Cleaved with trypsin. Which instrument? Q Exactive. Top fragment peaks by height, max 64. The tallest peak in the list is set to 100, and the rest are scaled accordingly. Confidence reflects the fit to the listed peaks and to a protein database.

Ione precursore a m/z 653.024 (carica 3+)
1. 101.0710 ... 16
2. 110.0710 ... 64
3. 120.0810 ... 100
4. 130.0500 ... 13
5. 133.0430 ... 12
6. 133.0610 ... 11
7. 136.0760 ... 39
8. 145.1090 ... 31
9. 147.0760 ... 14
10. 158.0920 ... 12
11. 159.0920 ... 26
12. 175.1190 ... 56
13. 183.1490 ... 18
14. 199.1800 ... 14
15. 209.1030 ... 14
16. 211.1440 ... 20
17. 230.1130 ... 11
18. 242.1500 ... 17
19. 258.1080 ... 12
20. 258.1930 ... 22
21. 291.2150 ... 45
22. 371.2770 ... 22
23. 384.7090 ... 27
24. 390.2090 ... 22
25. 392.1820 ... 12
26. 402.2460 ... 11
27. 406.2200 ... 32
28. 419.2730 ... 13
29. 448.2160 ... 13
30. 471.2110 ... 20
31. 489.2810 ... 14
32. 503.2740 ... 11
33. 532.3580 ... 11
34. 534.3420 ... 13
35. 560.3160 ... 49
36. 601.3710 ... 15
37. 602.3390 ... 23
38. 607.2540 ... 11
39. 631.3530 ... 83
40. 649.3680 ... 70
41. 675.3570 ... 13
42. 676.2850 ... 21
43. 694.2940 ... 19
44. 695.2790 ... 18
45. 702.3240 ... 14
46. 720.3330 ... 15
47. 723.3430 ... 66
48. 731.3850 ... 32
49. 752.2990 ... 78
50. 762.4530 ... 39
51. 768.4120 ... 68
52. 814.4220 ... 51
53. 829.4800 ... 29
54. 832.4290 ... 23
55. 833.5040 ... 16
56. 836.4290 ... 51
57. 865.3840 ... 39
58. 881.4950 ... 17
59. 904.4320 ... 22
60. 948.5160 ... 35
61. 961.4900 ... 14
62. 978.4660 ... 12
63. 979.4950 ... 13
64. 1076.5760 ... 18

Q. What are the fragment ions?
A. immonium Q 101.07; immonium H 110.07; immonium Y 136.08; whole tag 145.11; y1-NH3 158.09; y1 175.12; int. AAV 242.15; b1 258.19; b2 371.28; y8++ 384.71; y4 390.21; int. LYD 392.18; y5 489.28; b3 534.34; y6 560.32; y7 631.35; b4 649.37; b5 762.45; y8 768.41; y9 881.50; b7 948.52; b8 1076.58

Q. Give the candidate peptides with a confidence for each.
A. [iTRAQ4plex]-LLYDLADQLHAAVGASR
Chance of being right: 99%